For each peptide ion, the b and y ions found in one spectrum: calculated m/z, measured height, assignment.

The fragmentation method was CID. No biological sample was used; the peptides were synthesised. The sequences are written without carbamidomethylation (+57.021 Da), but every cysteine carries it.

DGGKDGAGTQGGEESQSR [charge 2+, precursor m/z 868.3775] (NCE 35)
- 810.864|100 (y17(2+))
- 1263.556|35 (y13)
- 1135.497|31 (y11)
- 849.370|28 (y8)
- 473.199|14 (b5)
- 1378.583|14 (y14)
- 606.284|12 (y5)
- 477.242|10 (y4)
- 782.353|10 (y16(2+))
- 977.428|10 (y9)
- 753.843|8 (y15(2+))
- 792.348|8 (y7)
- 1078.476|8 (y10)
- 1206.535|6 (y12)
- 358.172|5 (b4)
- 601.258|5 (b7)
- 887.385|4 (b10)
- 1259.513|4 (b14)
- 658.279|3 (b8)
- 735.327|3 (y6)
- 1130.471|3 (b13)
- 390.210|2 (y3)
- 530.221|2 (b6)
- 759.327|2 (b9)
- 1474.604|2 (b16)
- 1561.636|1 (b17)

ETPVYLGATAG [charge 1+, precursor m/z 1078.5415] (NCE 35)
- 1003.509|100 (b10)
- 932.472|52 (b9)
- 831.425|40 (b8)
- 848.451|24 (y9)
- 703.366|16 (b6)
- 652.330|10 (y7)
- 489.267|5 (y6)
- 760.388|5 (b7)
- 590.282|2 (b5)
- 949.499|2 (y10)

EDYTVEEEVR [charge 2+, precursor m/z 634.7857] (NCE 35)
- 661.315|100 (y5)
- 760.384|33 (y6)
- 532.273|26 (y4)
- 861.431|20 (y7)
- 403.230|12 (y3)
- 608.256|10 (b5)
- 1024.495|8 (y8)
- 512.751|7 (y8(2+))
- 274.187|5 (y2)
- 509.188|4 (b4)
- 408.140|3 (b3)
- 737.299|3 (b6)
- 1094.452|3 (b9)
- 245.077|2 (b2)
- 431.219|2 (y7(2+))
- 995.384|2 (b8)
- 866.341|1 (b7)

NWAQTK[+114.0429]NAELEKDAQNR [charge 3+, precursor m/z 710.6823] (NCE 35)
- 915.459|100 (y15(2+))
- 815.911|91 (y13(2+))
- 879.940|63 (y14(2+))
- 765.387|33 (y12(2+))
- 644.318|32 (y11(2+))
- 301.130|26 (b2)
- 488.258|23 (y4)
- 372.167|21 (b3)
- 603.284|19 (y5)
- 587.297|14 (y10(2+))
- 487.257|11 (y8(2+))
- 731.379|7 (y6)
- 551.778|6 (y9(2+))
- 601.273|6 (b5)
- 635.812|6 (b10(2+))
- 821.895|6 (b13(2+))
- 860.422|6 (y7)
- 366.193|5 (y6(2+))
- 843.411|5 (b6)
- 973.506|5 (y8)
- 302.146|3 (y5(2+))
- 417.220|3 (y3)
- 422.209|3 (b6(2+))
- 500.225|3 (b4)
- 1008.498|3 (y16(2+))
- 1028.491|3 (b8)
- 1157.533|3 (b9)
- 430.715|2 (y7(2+))
- 579.270|2 (b9(2+))
- 857.413|2 (b14(2+))
- 978.464|2 (b16(2+))
- 244.632|1 (y4(2+))
- 514.749|1 (b8(2+))
- 921.442|1 (b15(2+))
- 957.454|1 (b7)
- 1102.549|1 (y9)
- 1173.586|1 (y10)
- 1399.660|1 (b11)

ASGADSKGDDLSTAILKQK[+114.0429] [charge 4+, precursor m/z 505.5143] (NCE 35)
- 620.994|100 (y17(3+))
- 650.004|22 (y18(3+))
- 539.965|19 (y14(3+))
- 630.393|18 (y4)
- 578.307|10 (y15(3+))
- 517.309|8 (y3)
- 601.986|7 (y16(3+))
- 372.242|4 (y5(2+))
- 615.856|4 (y10(2+))
- 743.477|4 (y5)
- 159.076|3 (b2)
- 315.700|3 (y4(2+))
- 402.162|3 (b5)
- 638.786|3 (b14(2+))
- 261.156|2 (y1)
- 389.214|2 (y2)
- 458.285|2 (y7(2+))
- 603.268|2 (b13(2+))
- 695.328|2 (b15(2+))
- 287.135|1 (b4)
- 407.761|1 (y6(2+))
- 468.256|1 (y12(3+))
- 489.194|1 (b6)
- 586.967|1 (b18(3+))
- 617.289|1 (b7)

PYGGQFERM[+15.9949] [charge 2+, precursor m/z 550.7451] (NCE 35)
- 840.367|100 (y7)
- 598.265|21 (y4)
- 261.123|20 (b2)
- 1003.430|16 (y8)
- 502.219|15 (y8(2+))
- 468.222|13 (b8(2+))
- 783.345|12 (y6)
- 322.154|9 (y2)
- 451.197|9 (y3)
- 318.145|7 (b3)
- 503.225|7 (b5)
- 726.324|7 (y5)
- 375.166|5 (b4)
- 779.336|5 (b7)
- 935.437|5 (b8)
- 650.293|3 (b6)
- 392.176|1 (y6(2+))

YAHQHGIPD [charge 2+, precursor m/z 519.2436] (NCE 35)
- 807.390|100 (b7)
- 231.098|51 (y2)
- 402.193|8 (y7(2+))
- 452.725|8 (b8(2+))
- 404.198|5 (b7(2+))
- 637.284|2 (b5)
- 372.167|1 (b3)
- 803.379|1 (y7)

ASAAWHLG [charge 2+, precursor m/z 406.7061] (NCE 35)
- 654.336|100 (y6)
- 369.190|81 (b7(2+))
- 512.262|70 (y4)
- 327.672|62 (y6(2+))
- 583.299|44 (y5)
- 301.151|35 (b4)
- 189.123|34 (y2)
- 371.188|34 (y7(2+))
- 326.182|24 (y3)
- 159.076|23 (b2)
- 312.648|14 (b6(2+))
- 230.114|13 (b3)
- 487.230|13 (b5)
- 624.289|13 (b6)
- 292.153|8 (y5(2+))
- 741.368|6 (y7)
- 256.634|3 (y4(2+))

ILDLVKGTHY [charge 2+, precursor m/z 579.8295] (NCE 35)
- 489.293|100 (b9(2+))
- 932.484|72 (y8)
- 466.745|68 (y8(2+))
- 523.287|54 (y9(2+))
- 977.578|51 (b9)
- 477.209|50 (y4)
- 605.304|49 (y5)
- 342.202|40 (b3)
- 704.373|38 (y6)
- 409.232|21 (y7(2+))
- 554.355|21 (b5)
- 817.457|20 (y7)
- 227.175|18 (b2)
- 840.519|17 (b8)
- 182.081|15 (y1)
- 455.286|15 (b4)
- 319.140|14 (y2)
- 739.471|6 (b7)
- 1045.568|6 (y9)
- 420.188|5 (y3)
- 341.729|3 (b6(2+))
- 352.690|2 (y6(2+))
- 370.239|2 (b7(2+))
- 420.763|2 (b8(2+))
- 682.450|2 (b6)

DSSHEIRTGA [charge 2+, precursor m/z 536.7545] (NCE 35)
- 392.209|100 (y7(2+))
- 479.241|89 (y9(2+))
- 646.352|81 (y6)
- 435.725|70 (y8(2+))
- 517.309|64 (y5)
- 427.157|42 (b4)
- 404.225|41 (y4)
- 556.200|33 (b5)
- 492.231|28 (b9(2+))
- 463.720|19 (b8(2+))
- 783.411|18 (y7)
- 669.284|16 (b6)
- 926.433|16 (b8)
- 413.196|13 (b7(2+))
- 825.385|8 (b7)
- 870.443|6 (y8)
- 248.124|3 (y3)
- 203.066|2 (b2)

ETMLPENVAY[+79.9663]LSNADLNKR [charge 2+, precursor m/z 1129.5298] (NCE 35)
- 892.422|100 (y15(2+))
- 948.964|27 (y16(2+))
- 917.480|16 (y8)
- 1030.564|16 (y9)
- 530.341|14 (y4)
- 1344.631|13 (y11)
- 843.896|11 (y14(2+))
- 1273.594|9 (y10)
- 645.368|7 (y5)
- 779.375|7 (y13(2+))
- 1065.008|7 (y18(2+))
- 1783.837|7 (y15)
- 1014.485|6 (y17(2+))
- 716.405|5 (y6)
- 830.448|5 (y7)
- 1557.742|5 (y13)
- 1443.699|4 (y12)
- 1341.580|3 (b11)
- 1686.785|3 (y14)
- 417.257|2 (y3)
- 914.429|2 (b8)
- 475.222|1 (b4)
- 701.317|1 (b6)
- 985.466|1 (b9)
- 1042.474|1 (b18(2+))
- 1228.496|1 (b10)